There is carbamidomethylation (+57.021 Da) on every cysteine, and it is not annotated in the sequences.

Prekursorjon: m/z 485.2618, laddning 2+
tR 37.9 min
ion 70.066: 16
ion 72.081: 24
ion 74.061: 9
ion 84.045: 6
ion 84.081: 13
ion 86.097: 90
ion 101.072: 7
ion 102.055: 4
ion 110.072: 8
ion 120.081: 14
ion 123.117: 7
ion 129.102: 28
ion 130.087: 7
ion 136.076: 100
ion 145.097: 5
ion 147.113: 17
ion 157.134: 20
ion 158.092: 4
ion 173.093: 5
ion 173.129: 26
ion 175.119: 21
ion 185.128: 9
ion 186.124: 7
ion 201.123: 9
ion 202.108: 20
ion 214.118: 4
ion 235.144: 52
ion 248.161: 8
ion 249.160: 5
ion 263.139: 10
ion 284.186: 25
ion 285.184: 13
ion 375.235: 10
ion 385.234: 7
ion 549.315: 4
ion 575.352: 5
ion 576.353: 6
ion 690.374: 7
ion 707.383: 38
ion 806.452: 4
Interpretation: YVGTFVQR
Estimated probability: 98%
Formula: C45H68N12O12
Calculated monoisotopic mass: 968.5080 Da
Source protein: Predicted hydrolases or acyltransferases (Alpha/beta hydrolase superfamily) (Esi_0020_0119, D8LHX5)
Observed mass: 968.509 Da
Assigned peaks:
V immonium 72.081
T immonium 74.061
Q-NH3 immonium 84.045
Q immonium 101.072
F immonium 120.081
Y immonium 136.076
y1-NH3 158.092
y1 175.119
a2 235.144
b2 263.139
y4 549.315
y6 707.383
y7 806.452

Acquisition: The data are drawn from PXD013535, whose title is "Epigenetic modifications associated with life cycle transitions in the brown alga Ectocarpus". Biological source: Ectocarpus siliculosus. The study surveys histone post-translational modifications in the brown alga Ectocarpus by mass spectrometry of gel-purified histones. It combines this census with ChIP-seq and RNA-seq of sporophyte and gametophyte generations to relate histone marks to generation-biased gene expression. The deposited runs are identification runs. Proteolysis was carried out with trypsin. The instrument was Q Exactive HF-X, and the fragmentation method was HCD.